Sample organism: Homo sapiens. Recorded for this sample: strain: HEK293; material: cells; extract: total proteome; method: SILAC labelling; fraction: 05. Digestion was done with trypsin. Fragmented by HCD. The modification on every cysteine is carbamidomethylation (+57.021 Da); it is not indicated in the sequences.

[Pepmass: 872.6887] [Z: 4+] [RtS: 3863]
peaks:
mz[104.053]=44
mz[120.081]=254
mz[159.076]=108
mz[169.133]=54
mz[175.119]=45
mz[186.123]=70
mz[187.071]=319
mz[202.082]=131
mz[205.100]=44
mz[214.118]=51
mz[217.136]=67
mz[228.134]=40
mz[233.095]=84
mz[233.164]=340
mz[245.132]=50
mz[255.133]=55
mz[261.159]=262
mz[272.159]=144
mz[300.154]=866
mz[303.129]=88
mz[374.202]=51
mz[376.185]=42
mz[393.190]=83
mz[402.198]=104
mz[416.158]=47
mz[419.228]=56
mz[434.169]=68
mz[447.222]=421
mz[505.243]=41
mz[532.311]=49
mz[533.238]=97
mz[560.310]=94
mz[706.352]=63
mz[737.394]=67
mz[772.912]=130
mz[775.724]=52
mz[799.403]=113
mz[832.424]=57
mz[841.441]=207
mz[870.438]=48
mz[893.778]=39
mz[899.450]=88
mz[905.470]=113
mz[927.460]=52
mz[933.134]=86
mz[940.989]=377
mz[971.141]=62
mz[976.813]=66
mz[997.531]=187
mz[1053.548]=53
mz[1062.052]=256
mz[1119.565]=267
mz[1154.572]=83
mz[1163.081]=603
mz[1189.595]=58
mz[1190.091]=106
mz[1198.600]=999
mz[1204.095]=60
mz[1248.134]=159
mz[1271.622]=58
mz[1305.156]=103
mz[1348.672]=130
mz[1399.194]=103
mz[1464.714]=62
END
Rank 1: DAIFIMTSNVASDEIAQHALQLRQEALEMSR
Estimated probability: 99%
PTMs: none | Mass error: +0.6 ppm | Share of listed intensity explained: 90% | Backbone bonds with an ion: 20 of 30 | Source protein: Mitochondrial disaggregase (CLPB, Q9H078) | Residues: 488-518 | Precursor neutral mass: 3486.726 Da | Order not shown by the fragments: D1-A2, S12-D13, L20-E25, A26-E28, M29-S30
Annotated peaks: 1198.600 -> y21^2+; 300.154 -> b3; 1163.081 -> y20^2+; 447.222 -> b4; 940.989 -> y16^2+; 233.164 -> int. IF-CO; 187.071 -> b2; 261.159 -> int. IF; 1062.052 -> y18^2+; 120.081 -> F immonium; 841.441 -> y14^2+; 997.531 -> y17^2+; 1248.134 -> y22^2+; 272.159 -> a3; 202.082 -> int. SN; 772.912 -> y13^2+; 1348.672 -> y24^2+; 799.403 -> y21^3+; 905.470 -> y15^2+; 159.076 -> a2; 1190.091 -> y21-NH3^2+; 402.198 -> int. TSNV; 1399.194 -> y25^2+; 1305.156 -> y23^2+; 560.310 -> b5; 303.129 -> int. TSN; 899.450 -> y24^3+; 933.134 -> y25^3+; 233.095 -> int. MT; 393.190 -> y3; 1154.572 -> y20-NH3^2+; 186.123 -> int. NV-CO; 434.169 -> int. MTSN; 737.394 -> y12^2+; 217.136 -> int. IM-CO; 976.813 -> y26^3+; 706.352 -> y6; 1464.714 -> y26^2+; 1189.595 -> y21-H2O^2+; 832.424 -> y22^3+; 419.228 -> a4; 1053.548 -> y18-NH3^2+; 775.724 -> y20^3+; 214.118 -> int. NV; 245.132 -> int. IM; 532.311 -> a5; 870.438 -> y23^3+; 175.119 -> y1; 205.100 -> int. MT-CO; 104.053 -> M immonium